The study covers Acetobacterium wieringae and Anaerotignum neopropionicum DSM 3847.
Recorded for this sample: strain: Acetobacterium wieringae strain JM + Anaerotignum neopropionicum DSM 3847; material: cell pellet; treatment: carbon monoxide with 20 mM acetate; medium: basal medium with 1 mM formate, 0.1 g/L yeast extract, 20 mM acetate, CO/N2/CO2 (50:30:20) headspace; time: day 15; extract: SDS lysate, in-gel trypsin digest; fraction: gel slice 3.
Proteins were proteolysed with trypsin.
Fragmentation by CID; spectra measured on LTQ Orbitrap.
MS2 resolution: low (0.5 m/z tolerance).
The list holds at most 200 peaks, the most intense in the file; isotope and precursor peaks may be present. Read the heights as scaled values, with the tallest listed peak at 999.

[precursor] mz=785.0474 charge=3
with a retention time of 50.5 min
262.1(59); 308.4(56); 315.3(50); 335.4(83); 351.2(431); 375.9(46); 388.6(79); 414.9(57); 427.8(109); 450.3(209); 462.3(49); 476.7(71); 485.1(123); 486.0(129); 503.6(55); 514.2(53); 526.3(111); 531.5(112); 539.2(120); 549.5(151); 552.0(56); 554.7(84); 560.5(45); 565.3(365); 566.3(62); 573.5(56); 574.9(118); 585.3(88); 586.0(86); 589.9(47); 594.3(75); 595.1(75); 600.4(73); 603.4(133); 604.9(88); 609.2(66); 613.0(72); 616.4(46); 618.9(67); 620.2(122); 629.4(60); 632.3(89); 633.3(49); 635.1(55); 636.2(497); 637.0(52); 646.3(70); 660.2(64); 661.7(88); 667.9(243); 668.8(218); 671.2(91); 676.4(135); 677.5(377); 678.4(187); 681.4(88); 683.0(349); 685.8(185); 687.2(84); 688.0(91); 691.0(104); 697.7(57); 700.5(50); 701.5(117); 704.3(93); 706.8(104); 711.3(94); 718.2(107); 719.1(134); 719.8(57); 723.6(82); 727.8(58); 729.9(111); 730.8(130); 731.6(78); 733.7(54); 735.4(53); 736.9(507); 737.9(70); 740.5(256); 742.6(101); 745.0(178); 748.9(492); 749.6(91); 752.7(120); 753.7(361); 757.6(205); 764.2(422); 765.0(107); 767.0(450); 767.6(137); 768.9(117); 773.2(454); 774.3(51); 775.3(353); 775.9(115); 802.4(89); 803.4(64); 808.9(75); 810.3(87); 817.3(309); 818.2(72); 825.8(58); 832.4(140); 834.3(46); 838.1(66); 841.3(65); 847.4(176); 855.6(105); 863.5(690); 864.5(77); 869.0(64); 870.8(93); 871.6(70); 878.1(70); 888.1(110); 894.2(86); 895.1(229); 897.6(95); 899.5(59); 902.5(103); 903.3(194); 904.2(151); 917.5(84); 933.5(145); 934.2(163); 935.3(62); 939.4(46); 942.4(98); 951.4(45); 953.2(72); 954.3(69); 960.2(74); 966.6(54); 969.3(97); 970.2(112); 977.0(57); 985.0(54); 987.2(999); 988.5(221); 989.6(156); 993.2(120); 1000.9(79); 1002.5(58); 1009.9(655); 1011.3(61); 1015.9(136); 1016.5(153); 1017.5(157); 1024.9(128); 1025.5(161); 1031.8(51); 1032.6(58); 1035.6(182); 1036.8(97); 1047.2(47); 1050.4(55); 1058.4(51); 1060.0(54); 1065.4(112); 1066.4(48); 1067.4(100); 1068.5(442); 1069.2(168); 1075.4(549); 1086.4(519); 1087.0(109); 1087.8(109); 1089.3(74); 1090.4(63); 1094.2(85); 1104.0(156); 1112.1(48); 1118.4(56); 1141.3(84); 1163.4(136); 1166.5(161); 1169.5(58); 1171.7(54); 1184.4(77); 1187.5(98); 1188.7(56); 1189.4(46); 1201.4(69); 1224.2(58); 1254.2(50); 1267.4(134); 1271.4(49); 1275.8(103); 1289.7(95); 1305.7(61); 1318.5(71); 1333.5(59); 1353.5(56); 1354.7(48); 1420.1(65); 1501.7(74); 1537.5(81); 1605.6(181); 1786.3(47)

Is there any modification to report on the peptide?
Yes; carbamidomethylation on C2 and oxidation on M21.

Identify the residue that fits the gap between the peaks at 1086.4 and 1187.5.
The interval measures 101.1 and matches threonine (T), residue mass 101.0.

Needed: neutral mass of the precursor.
(m/z − 1.00728) × 3 = 2352.120 Da.

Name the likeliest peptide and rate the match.
GC(cam)SANDIVAVVTMTAVQADVM(ox)GK
Assignment confidence: 0.98

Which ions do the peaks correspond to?
* 351.2 = y3
* 450.3 = y4
* 565.3 = y5
* 636.2 = y6
* 764.2 = y7
* 863.5 = y8
* 1035.6 = y10
* 1166.5 = y11
* 1267.4 = y12
* 768.9 = y15++
* 1024.9 = y20++
* 1068.5 = y21++
* 718.2 = b7
* 817.3 = b8
* 987.2 = b10
* 1086.4 = b11
* 1187.5 = b12
* 1318.5 = b13
* 895.1 = b18++
* 1075.4 = b21++
* 1104.0 = b22++
* 1017.5 = y10-H2O
* 736.9 = b15-H2O++
* 566.3 = y5 M+1
* 765.0 = y7 M+1
* 818.2 = b8 M+1
* 864.5 = y8 M+1
* 1036.8 = y10 M+1
* 1188.7 = b12 M+1

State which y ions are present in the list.
y3, y4, y5, y6, y7, y8, y10, y11, y12, y15, y20 and y21.

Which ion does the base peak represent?
m/z: 987.2 | Ion: b10 | Description: the first 10 residues (GCSANDIVAV), charge 1+